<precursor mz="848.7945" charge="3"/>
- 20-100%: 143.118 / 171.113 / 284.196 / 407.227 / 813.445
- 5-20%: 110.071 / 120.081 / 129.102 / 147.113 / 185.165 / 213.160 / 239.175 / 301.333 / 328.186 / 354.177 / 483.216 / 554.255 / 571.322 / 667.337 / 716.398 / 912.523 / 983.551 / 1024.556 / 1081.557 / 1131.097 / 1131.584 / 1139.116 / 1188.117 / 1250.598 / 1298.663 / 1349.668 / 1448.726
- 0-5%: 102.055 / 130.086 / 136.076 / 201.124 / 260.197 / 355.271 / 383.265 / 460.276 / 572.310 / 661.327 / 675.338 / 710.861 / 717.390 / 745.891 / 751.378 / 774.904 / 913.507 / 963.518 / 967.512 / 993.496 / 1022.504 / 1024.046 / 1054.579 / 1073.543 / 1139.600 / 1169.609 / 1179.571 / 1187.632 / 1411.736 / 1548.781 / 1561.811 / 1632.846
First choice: AVLVDLNGTLHIEDAAVPGAQEALK
Match confidence: high, 99%
Runners-up: nothing close
Mods: none; Molecular formula: C112H186N30O37; Calculated mass: 2543.3595 Da; Intensity explained: 75%; Bond coverage: 17 of 24; Protein: Haloacid dehalogenase-like hydrolase domain-containing protein 2 (Hdhd2, Q3UGR5); Location: 9-33; Organism: Mus musculus
Fragment annotation:
813.45: y8
171.11: b2
284.20: b3
143.12: a2
407.23: y8²⁺
1081.56: y21²⁺
185.17: internal VL-CO
328.19: internal LVD
554.26: internal PGAQEA
147.11: y1
1298.66: y13
716.40: y7
912.52: y9
110.07: imm H
483.22: internal PGAQE
1131.10: y22²⁺
354.18: internal PGAQ
129.10: y1-H2O
213.16: internal VL
1024.56: y20²⁺ isotope
983.55: y10
967.51: y19²⁺
1187.63: y23²⁺
383.27: b4
1632.85: b16
1411.74: y14
1054.58: y11
1561.81: b15
260.20: y2
130.09: y1-NH3
1169.61: y12
1024.05: y20²⁺
745.89: b14²⁺
774.90: y15²⁺
460.28: y4
102.06: imm E
355.27: a4
1548.78: y15

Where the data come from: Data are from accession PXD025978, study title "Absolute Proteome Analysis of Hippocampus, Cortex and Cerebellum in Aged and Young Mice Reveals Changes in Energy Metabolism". Organism(s): Mus musculus. Experimental condition: strain: C57BL/10J; extract: SDS lysate, MED FASP LysC and trypsin digest. Cleavage enzyme: trypsin. Note that the data were acquired on Q Exactive HF with HCD fragmentation.